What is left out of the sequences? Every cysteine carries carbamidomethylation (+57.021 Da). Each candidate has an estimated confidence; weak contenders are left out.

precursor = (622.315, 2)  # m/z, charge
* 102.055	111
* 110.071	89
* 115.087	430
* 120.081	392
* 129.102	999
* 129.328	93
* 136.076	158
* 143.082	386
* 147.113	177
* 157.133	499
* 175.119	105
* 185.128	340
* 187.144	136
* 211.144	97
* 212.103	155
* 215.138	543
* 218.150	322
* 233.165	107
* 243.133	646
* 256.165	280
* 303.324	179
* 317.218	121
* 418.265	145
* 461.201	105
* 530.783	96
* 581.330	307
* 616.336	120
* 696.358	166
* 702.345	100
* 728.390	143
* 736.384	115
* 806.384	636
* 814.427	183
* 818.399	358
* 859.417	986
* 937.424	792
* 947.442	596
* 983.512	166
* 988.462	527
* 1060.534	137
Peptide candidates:
- AALEYDYTVAK, 99%
Mods: none; Chemical formula: C57H86N12O19; Calculated mass: 1242.6132 Da; Share of listed intensity explained: 42%; Bond coverage: 9 of 10; Peptide ends: one end was not made by the enzyme
Interpreted peaks: 147.113 y1, 218.150 y2, 317.218 y3, 418.265 y4, 581.330 y5, 696.358 y6, 859.417 y7, 988.462 y8, 143.082 b2, 256.165 b3, 129.102 y1-H2O, 115.087 a2, 102.055 immonium E, 136.076 immonium Y

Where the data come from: Recorded for this sample: organism: microbial mat metagenome (Epsilon- and Gammaproteobacteria); material: filamentous microbial biofilm; setting: shallow-water marine gas vent, about 3 m depth; extract: total protein, Laemmli buffer and urea, in-gel trypsin digest; method: label-free nanoLC-MS/MS, C18, Q Exactive HF, data-dependent acquisition. The proteins were cleaved with trypsin.